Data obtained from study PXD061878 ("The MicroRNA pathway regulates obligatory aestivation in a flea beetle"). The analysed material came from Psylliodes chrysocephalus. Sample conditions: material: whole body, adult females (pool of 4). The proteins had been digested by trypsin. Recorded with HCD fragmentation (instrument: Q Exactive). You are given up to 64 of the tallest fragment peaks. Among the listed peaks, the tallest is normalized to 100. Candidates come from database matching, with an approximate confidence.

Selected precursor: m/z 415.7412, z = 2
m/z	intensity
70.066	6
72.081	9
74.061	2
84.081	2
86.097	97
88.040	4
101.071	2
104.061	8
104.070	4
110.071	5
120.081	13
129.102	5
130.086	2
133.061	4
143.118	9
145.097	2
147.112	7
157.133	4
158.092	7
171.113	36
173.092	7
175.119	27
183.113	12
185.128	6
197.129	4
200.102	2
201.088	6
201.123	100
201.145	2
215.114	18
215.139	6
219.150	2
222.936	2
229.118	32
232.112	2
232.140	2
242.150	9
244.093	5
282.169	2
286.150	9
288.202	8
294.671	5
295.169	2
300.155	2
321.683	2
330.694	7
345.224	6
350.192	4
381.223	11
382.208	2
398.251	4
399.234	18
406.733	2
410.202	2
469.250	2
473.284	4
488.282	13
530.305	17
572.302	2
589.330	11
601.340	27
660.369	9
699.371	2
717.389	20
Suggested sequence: LGATAELR
Probability correct: 99%
Mods: none
Formula: C35H63N11O12
Error: +2.5 ppm
Backbone bonds with an ion: 6 of 7
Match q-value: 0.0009
From protein: Peptidase M20 dimerisation domain-containing protein (PSYICH_LOCUS504, A0A9P0CKF8)
Stretches of unproven order: A5-E6
Fragment ions:
- imm. L/I, 86.10
- b2, 171.11
- y1, 175.12
- y7, 717.39
- y3-18, 399.23
- y4, 488.28
- y5, 589.33
- a2, 143.12
- b3, 242.15
- y6, 660.37
- y2, 288.20
- int AT, 173.09
- y1-17, 158.09
- int AE, 201.09
- y7-18^2, 350.19
- y6-18^2, 321.68
- int AT-28, 145.10
- y5^2, 295.17
- precursor-18^2, 406.73
- y5-17, 572.30
- imm. T, 74.06